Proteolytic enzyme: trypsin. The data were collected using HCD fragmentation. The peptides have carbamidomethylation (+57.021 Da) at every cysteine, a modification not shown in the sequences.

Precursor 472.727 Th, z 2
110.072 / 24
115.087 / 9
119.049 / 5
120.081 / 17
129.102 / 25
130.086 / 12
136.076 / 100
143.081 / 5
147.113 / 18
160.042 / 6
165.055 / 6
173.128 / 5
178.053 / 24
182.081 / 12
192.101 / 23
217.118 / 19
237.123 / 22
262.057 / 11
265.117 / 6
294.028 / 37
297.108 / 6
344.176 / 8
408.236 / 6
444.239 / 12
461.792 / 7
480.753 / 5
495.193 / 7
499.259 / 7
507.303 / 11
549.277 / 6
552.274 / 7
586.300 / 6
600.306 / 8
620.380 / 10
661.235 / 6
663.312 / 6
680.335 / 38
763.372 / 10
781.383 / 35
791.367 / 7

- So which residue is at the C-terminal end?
  It is tyrosine (Y).

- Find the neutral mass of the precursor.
  943.439 Da, which is the difference m/z − 1.00728 multiplied by 2.

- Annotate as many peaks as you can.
  y1 +Y 182.081 | y2 +D 297.108 | y4 +RV 552.274 | y5 +Q 680.335 | y6 +T 781.383 | b2 +YT 265.117 | b4 +QR 549.277 | b6 +VD 763.372 | y5-NH3 663.312 | a2 237.123 | int. QRVD 499.259 | immonium Y 136.076

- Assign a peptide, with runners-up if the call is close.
  YTQRVDY
Certainty: very strong, 99%

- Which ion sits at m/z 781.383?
  m/z 781.383 is due to y6, that is, the last 6 residues (TQRVDY), charge 1+.

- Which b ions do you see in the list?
  b2, b4 and b6.

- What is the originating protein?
  Ubiquitin carboxyl-terminal hydrolase 5 (USP5, P45974), residues 479 to 485.